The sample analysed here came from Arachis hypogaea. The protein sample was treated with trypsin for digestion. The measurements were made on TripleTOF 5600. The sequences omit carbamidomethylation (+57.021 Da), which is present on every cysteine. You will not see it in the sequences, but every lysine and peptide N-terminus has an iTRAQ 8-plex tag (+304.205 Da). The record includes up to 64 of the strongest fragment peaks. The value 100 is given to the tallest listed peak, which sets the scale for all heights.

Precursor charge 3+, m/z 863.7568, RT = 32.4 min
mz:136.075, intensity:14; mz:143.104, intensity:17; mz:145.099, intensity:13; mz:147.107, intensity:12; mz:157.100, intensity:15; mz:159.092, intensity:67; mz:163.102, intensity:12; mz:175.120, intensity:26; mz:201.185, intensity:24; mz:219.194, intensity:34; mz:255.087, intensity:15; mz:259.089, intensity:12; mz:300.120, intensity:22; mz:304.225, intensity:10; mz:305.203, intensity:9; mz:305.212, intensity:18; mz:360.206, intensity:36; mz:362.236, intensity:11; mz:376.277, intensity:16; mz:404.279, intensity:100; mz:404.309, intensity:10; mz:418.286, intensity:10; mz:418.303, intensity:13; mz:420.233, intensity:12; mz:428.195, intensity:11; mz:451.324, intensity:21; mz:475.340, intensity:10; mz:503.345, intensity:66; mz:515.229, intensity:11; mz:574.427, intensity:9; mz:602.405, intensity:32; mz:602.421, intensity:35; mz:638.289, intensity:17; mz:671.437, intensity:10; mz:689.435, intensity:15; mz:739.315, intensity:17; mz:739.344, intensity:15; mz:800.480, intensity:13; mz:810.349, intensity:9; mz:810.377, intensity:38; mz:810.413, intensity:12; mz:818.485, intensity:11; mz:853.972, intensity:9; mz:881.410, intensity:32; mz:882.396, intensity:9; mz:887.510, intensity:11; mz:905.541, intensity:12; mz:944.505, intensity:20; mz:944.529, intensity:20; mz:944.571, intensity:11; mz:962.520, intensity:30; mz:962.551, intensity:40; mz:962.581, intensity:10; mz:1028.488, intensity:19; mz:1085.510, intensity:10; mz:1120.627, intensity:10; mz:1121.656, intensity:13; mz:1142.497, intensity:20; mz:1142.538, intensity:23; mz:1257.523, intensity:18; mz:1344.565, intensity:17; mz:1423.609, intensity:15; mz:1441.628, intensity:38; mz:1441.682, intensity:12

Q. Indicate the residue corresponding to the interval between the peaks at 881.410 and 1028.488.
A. Here the gap is 147.078, a match for phenylalanine (F) with its residue mass of 147.068.

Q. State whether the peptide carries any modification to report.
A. No, none to report.

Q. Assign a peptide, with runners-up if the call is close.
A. VVVSESGWPSDGGFAATYDNAR, 99%

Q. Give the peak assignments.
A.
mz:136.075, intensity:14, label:imm(Y); mz:143.104, intensity:17, label:unassigned; mz:145.099, intensity:13, label:unassigned; mz:147.107, intensity:12, label:unassigned; mz:157.100, intensity:15, label:unassigned; mz:159.092, intensity:67, label:imm(W); mz:163.102, intensity:12, label:unassigned; mz:175.120, intensity:26, label:y1; mz:201.185, intensity:24, label:unassigned; mz:219.194, intensity:34, label:unassigned; mz:255.087, intensity:15, label:unassigned; mz:259.089, intensity:12, label:unassigned; mz:300.120, intensity:22, label:int PSD; mz:304.225, intensity:10, label:unassigned; mz:305.203, intensity:9, label:unassigned; mz:305.212, intensity:18, label:intact tag; mz:360.206, intensity:36, label:y3; mz:362.236, intensity:11, label:unassigned; mz:376.277, intensity:16, label:unassigned; mz:404.279, intensity:100, label:b1; mz:404.309, intensity:10, label:unassigned; mz:418.286, intensity:10, label:unassigned; mz:418.303, intensity:13, label:unassigned; mz:420.233, intensity:12, label:unassigned; mz:428.195, intensity:11, label:int SGWP; mz:451.324, intensity:21, label:unassigned; mz:475.340, intensity:10, label:unassigned; mz:503.345, intensity:66, label:b2; mz:515.229, intensity:11, label:unassigned; mz:574.427, intensity:9, label:a3; mz:602.405, intensity:32, label:unassigned; mz:602.421, intensity:35, label:b3; mz:638.289, intensity:17, label:y5; mz:671.437, intensity:10, label:b4-H2O; mz:689.435, intensity:15, label:unassigned; mz:739.315, intensity:17, label:unassigned; mz:739.344, intensity:15, label:y6; mz:800.480, intensity:13, label:b5-H2O; mz:810.349, intensity:9, label:unassigned; mz:810.377, intensity:38, label:y7; mz:810.413, intensity:12, label:unassigned; mz:818.485, intensity:11, label:b5; mz:853.972, intensity:9, label:unassigned; mz:881.410, intensity:32, label:y8; mz:882.396, intensity:9, label:unassigned; mz:887.510, intensity:11, label:b6-H2O; mz:905.541, intensity:12, label:b6; mz:944.505, intensity:20, label:unassigned; mz:944.529, intensity:20, label:b7-H2O; mz:944.571, intensity:11, label:unassigned; mz:962.520, intensity:30, label:unassigned; mz:962.551, intensity:40, label:b7; mz:962.581, intensity:10, label:unassigned; mz:1028.488, intensity:19, label:y9; mz:1085.510, intensity:10, label:y10; mz:1120.627, intensity:10, label:unassigned; mz:1121.656, intensity:13, label:unassigned; mz:1142.497, intensity:20, label:unassigned; mz:1142.538, intensity:23, label:y11; mz:1257.523, intensity:18, label:unassigned; mz:1344.565, intensity:17, label:y13; mz:1423.609, intensity:15, label:y14-H2O; mz:1441.628, intensity:38, label:y14; mz:1441.682, intensity:12, label:unassigned

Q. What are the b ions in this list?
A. b1, b2, b3, b5, b6 and b7.